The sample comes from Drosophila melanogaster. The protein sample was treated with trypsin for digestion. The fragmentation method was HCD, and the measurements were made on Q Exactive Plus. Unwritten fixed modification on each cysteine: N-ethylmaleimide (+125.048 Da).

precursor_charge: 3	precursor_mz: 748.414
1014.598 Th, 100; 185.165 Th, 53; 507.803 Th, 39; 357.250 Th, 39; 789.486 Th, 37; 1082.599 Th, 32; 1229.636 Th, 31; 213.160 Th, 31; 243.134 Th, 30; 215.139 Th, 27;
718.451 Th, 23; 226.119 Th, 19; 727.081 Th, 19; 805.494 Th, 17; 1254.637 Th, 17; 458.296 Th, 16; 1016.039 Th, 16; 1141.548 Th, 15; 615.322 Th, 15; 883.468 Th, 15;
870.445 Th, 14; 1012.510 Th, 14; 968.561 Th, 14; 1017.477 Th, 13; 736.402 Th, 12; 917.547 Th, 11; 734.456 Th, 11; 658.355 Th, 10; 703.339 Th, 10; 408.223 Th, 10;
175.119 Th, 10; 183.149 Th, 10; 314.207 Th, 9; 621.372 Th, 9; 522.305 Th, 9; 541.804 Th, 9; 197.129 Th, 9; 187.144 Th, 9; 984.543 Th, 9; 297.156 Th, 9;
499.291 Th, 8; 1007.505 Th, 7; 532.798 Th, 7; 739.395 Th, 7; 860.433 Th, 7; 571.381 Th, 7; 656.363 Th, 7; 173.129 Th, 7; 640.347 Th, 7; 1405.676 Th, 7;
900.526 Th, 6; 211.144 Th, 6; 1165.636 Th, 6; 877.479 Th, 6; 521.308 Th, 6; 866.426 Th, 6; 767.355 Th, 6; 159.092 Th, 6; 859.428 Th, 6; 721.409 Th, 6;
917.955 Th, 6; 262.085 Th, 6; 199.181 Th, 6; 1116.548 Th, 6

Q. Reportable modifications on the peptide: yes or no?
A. Yes. The peptide carries the following: oxidation on M11.

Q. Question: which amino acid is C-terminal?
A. Lysine (K)

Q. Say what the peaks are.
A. 357.25 is y3 | 458.30 is y4 | 571.38 is y5 | 718.45 is y6 | 789.49 is y7 | 917.55 is y8 | 1014.60 is y9 | 507.80 is y9++ | 1016.04 is y18++ | 213.16 is b2 | 314.21 is b3 | 621.37 is b6 | 734.46 is b7 | 805.49 is b8 | 968.56 is b9 | 1082.60 is b10 | 541.80 is b10++ | 1229.64 is b11 | 615.32 is b11++ | 900.53 is y8-NH3 | 499.29 is y9-NH3++ | 532.80 is b10-H2O++ | 1165.64 is b11-CH4SO | 185.17 is a2 | 727.08 is precursor-CH4SO+++ | 183.15 is int. PI-CO | 187.14 is int. TL-CO | 197.13 is int. TL-H2O | 211.14 is int. PI | 215.14 is int. TL | 226.12 is int. PQ | 262.09 is int. NM[Oxidation] | 297.16 is int. PQA | 658.36 is int. PQAFLT

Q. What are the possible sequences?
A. IVTLGHIAYNM[Oxidation]PQAFLTPIK
Certainty: 0.99
Not ruled out: -

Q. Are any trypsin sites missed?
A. Count: 0.